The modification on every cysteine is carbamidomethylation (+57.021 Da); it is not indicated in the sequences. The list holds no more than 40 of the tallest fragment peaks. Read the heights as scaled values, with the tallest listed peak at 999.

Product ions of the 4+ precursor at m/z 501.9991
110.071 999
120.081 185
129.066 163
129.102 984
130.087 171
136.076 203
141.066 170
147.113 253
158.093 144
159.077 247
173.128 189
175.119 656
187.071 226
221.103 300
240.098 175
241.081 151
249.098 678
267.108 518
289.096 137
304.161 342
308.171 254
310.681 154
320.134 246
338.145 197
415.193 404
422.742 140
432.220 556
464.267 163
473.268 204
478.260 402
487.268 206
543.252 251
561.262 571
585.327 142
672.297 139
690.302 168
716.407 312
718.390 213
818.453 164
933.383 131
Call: EHAKSLGLHVNEEEQER (prob. 0.99)
Explained intensity: 59%; Bonds covered: 9 of 16; Order not shown by the fragments: E1-H2, K4-H9, N11-E12
Fragment annotation:
| m/z | ion |
|---|---|
| 110.071 | Imm-H |
| 158.093 | y1-NH3+ |
| 175.119 | y1+ |
| 249.098 | b2-H2O+ |
| 267.108 | b2+ |
| 304.161 | y2+ |
| 308.171 | internal GLH |
| 320.134 | b3-H2O+ |
| 338.145 | b3+ |
| 415.193 | y3-NH3+ |
| 432.220 | y3+ |
| 478.260 | b9-H2O++ |
| 487.268 | b9++ |
| 543.252 | y4-H2O+ |
| 561.262 | y4+ |
| 672.297 | y5-H2O+ |
| 690.302 | y5+ |
| 818.453 | b8-H2O+ |
| 933.383 | y7+ |

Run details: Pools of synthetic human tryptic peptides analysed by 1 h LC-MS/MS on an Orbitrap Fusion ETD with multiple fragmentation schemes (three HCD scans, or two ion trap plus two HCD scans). The sample: run type: standard. For these spectra the fragmentation method was HCD. No biological sample was used; the peptides were synthesised.